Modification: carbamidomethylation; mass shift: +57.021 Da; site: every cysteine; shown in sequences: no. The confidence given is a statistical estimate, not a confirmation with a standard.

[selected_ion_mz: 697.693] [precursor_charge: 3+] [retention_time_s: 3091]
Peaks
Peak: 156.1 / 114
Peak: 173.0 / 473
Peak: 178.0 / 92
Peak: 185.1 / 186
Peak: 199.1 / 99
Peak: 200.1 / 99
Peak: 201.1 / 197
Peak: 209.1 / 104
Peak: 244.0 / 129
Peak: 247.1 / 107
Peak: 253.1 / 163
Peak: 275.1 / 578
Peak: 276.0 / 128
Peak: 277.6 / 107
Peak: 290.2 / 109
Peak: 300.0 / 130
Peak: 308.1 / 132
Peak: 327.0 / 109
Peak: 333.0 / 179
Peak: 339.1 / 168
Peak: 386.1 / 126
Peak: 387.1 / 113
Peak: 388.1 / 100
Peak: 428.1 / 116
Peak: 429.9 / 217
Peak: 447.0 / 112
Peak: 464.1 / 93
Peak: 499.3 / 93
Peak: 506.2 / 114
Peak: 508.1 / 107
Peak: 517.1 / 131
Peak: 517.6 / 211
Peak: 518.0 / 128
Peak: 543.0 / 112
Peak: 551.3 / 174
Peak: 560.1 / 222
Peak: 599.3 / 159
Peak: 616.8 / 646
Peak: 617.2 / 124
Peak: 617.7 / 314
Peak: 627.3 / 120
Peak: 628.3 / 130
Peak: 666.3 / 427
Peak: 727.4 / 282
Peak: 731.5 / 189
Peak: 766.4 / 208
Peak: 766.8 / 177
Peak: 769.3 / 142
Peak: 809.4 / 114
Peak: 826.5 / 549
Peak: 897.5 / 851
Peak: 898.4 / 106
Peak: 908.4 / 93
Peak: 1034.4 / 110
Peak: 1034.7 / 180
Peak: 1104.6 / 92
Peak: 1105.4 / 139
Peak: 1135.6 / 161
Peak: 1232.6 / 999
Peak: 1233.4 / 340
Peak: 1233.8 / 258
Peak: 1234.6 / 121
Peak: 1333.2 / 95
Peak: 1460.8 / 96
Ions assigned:
628.3,y5
727.4,y6
826.5,y7
897.5,y8
517.6,y9^2
1135.6,y10
1232.6,y11
616.8,y11^2
666.3,y12^2
1460.8,y13
766.4,y14^2
173.0,b1
333.0,b2
447.0,b3
560.1,b4
908.4,b16^2
809.4,y7-NH3
898.4,y8 13C
1233.4,y11 13C
Proposed peptide: [Carbamyl]-ECNLAEVPTHAVVVRPEK
Estimated confidence: good
Molecular formula: C89H147N27O29S
Theoretical neutral mass: 2090.0579 Da
Intensity explained: 48%
Bond coverage: 14 of 17
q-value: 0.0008
Neutral mass: 2090.057 Da

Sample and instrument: Digestion protease: trypsin. Fragmentation method: HCD. Fragment tolerance: 0.5 m/z.